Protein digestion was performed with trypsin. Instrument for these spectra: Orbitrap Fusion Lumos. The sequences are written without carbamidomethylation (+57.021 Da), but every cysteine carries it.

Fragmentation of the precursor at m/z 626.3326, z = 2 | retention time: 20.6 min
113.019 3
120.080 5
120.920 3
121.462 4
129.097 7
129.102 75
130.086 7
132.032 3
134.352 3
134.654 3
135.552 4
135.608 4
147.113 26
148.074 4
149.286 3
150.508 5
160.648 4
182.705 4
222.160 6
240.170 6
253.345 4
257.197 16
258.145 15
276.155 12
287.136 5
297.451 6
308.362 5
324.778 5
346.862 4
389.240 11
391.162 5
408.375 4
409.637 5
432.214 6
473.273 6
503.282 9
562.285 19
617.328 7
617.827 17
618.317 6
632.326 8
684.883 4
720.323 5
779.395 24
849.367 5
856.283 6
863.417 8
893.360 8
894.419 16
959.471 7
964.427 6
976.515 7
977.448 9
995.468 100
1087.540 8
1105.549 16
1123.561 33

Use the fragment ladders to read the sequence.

A precursor at m/z 626.3326 with charge 2+ means a neutral mass of 1250.651 Da.

y-ion series, C-terminus onward, starting at 19.018 (water plus a proton):
y1 147.113: +128.095 = K
y2 276.155: +129.042 = E
y3 389.240: +113.085 = L/I
y4 503.282: +114.042 = N
y5 632.326: +129.044 = E
y6 779.395: +147.069 = F
y7 894.419: +115.024 = D
y8 995.468: +101.049 = T
y9 1123.561: +128.093 = K
Gap between the last y ion and the whole peptide (MH+): 128.10 = K

In the b series, reading runs from the N-terminus and begins at a proton (1.007):
b2 257.197: +256.190 = perhaps K + K
b4 473.273: +216.076 = a mass that would fit D + T, or E + S
b(n) 863.417: +390.144 = a stretch of undetermined residues
b(n) 976.515: +113.098 = L/I
b(n) 1105.549: +129.034 = E
(MH+ - H2O) less the final b ion: 128.10 = K

matched_peptide = KKTDFENLEK; calculated_mass = 1250.651 Da. These steps cannot tell L from I.

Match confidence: very high, 99%
Fragment annotation:
m/z 120.080: imm F
m/z 129.102: y1-H2O
m/z 130.086: y1-NH3
m/z 147.113: y1
m/z 240.170: b2-NH3
m/z 257.197: b2
m/z 258.145: y2-H2O
m/z 276.155: y2
m/z 389.240: y3
m/z 391.162: FEN internal
m/z 432.214: b7 2+
m/z 473.273: b4
m/z 503.282: y4
m/z 562.285: y9 2+
m/z 617.328: precursor-H2O 2+
m/z 617.827: precursor-NH3 2+
m/z 632.326: y5
m/z 779.395: y6
m/z 863.417: b7
m/z 894.419: y7
m/z 959.471: b8-NH3
m/z 976.515: b8
m/z 977.448: y8-H2O
m/z 995.468: y8
m/z 1087.540: b9-H2O
m/z 1105.549: b9
m/z 1123.561: y9